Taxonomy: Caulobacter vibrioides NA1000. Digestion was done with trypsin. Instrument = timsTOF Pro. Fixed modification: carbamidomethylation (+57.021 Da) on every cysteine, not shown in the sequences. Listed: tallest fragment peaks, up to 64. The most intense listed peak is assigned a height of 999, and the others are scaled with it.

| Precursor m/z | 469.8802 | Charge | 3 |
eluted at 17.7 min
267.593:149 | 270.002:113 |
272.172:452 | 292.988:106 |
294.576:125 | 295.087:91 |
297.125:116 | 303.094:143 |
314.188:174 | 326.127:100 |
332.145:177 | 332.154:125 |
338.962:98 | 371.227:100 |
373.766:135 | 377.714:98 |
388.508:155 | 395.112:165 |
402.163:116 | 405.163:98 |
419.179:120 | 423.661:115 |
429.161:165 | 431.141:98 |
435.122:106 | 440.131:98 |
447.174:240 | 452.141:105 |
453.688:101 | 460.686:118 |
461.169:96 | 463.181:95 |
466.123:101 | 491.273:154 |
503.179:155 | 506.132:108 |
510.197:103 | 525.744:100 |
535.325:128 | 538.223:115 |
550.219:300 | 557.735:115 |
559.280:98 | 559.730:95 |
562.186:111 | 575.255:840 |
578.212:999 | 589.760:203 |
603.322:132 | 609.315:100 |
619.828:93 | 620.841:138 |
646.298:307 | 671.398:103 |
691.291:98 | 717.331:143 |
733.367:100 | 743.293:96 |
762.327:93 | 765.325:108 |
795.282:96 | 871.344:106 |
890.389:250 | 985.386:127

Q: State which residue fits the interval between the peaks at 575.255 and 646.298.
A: The peaks are 71.043 apart, matching alanine (A) with residue mass 71.037.

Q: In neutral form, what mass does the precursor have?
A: 1406.619 Da [(m/z − 1.00728) × 3].

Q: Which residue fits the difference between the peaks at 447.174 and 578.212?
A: Observed difference: 131.038. Matching residue: methionine (M). Residue mass: 131.040.

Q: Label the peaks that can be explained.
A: y2 +PR (272.172), y5 +GMD (575.255), y6 +A (646.298), y7 +A (717.331), b4 (447.174), b5 +M (578.212), b6 +L (691.291), b7 +A (762.327), b9 +AG (890.389), b4-H2O (429.161), b11-H2O++ (559.730), a4 (419.179), a5 (550.219), internal GHM (326.127), internal HGH (332.145)

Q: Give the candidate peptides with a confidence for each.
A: DHGHMLAAGMDPR
Probability correct: 99%
Lower-ranked matches: nothing close